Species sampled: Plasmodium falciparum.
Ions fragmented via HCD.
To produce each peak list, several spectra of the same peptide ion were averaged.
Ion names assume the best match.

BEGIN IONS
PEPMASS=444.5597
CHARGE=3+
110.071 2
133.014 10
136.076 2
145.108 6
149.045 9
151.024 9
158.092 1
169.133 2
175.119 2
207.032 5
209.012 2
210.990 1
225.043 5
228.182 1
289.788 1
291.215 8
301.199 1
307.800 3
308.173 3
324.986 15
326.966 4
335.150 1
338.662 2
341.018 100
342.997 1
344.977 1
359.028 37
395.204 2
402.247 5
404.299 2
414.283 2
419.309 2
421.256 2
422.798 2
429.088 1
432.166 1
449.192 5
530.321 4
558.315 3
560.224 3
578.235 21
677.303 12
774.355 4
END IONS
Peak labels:
- 175.119: y1
- 335.150: y2
- 449.192: y3
- 578.235: y4
- 677.303: y5
- 774.355: y6
- 308.173: b1
- 421.256: b2
- 558.315: b3
- 158.092: y1-NH3
- 432.166: y3-NH3
- 560.224: y4-H2O
- 530.321: a3
- 110.071: H immonium
- 136.076: Y immonium
- 145.108: tag ion
Best hit: [iTRAQ4plex]-YIHPVENC[Carbamidomethyl]R (confident, 99%)
Modifications: an iTRAQ 4-plex tag on the N-terminus and carbamidomethylation on C8; Elemental formula: C55[13C]3H90N17[15N]O16S; Monoisotopic mass: 1330.6574 Da; Matched intensity: 24%; Bond coverage: 8 of 8; Order taken from the database: none